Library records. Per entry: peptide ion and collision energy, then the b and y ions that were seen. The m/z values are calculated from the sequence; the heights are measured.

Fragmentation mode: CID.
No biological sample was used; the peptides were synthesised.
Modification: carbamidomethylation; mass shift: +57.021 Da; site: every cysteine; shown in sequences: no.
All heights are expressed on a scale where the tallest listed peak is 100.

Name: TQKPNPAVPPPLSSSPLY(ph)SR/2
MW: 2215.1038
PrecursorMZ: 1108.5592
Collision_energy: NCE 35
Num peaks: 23
358.208 1 b(3)
569.304 3 b(5)
690.832 3 y(12) 2+
715.317 3 y(5)
737.394 1 b(7)
802.349 3 y(6)
836.462 42 b(8)
881.432 1 y(16) 2+
889.382 2 y(7)
929.959 1 y(17) 2+
933.515 3 b(9)
976.414 4 y(8)
994.006 8 y(18) 2+
1186.550 10 y(10)
1240.705 4 b(12)
1283.603 7 y(11)
1380.656 100 y(12)
1414.769 2 b(14)
1479.724 4 y(13)
1501.801 3 b(15)
1550.761 1 y(14)
1647.814 4 y(15)
1858.910 5 y(17)

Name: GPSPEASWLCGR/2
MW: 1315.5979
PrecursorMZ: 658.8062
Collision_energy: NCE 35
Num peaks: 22
232.140 3 y(2)
242.114 7 b(3)
339.166 1 b(4)
392.171 17 y(3)
425.205 2 y(7) 2+
468.209 4 b(5)
505.255 16 y(4)
538.253 100 y(9) 2+
539.246 53 b(6)
581.769 27 y(10) 2+
626.278 17 b(7)
630.296 31 y(11) 2+
691.334 17 y(5)
778.366 32 y(6)
812.357 6 b(8)
849.404 31 y(7)
925.441 7 b(9)
978.446 6 y(8)
1075.499 37 y(9)
1085.472 4 b(10)
1142.494 2 b(11)
1162.531 10 y(10)

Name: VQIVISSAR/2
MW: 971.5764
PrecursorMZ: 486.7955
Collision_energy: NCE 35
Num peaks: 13
228.134 49 b(2)
246.156 2 y(2)
333.188 8 y(3)
341.218 27 b(3)
373.232 2 y(7) 2+
420.220 20 y(4)
437.261 7 y(8) 2+
440.287 18 b(4)
533.304 31 y(5)
553.371 10 b(5)
632.373 55 y(6)
640.403 4 b(6)
745.457 100 y(7)

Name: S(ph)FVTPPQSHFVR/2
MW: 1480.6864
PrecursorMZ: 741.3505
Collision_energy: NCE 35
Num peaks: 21
274.187 2 y(2)
315.074 3 b(2)
387.206 1 y(6) 2+
414.142 17 b(3)
421.256 5 y(3)
435.733 8 y(7) 2+
484.259 81 y(8) 2+
515.190 18 b(4)
534.783 51 y(9) 2+
558.315 4 y(4)
584.317 9 y(10) 2+
612.243 1 b(5)
645.347 9 y(5)
654.295 3 b(11) 2+
657.851 28 y(11) 2+
709.296 2 b(6)
773.405 2 y(6)
870.458 8 y(7)
967.511 100 y(8)
1068.558 33 y(9)
1307.582 3 b(11)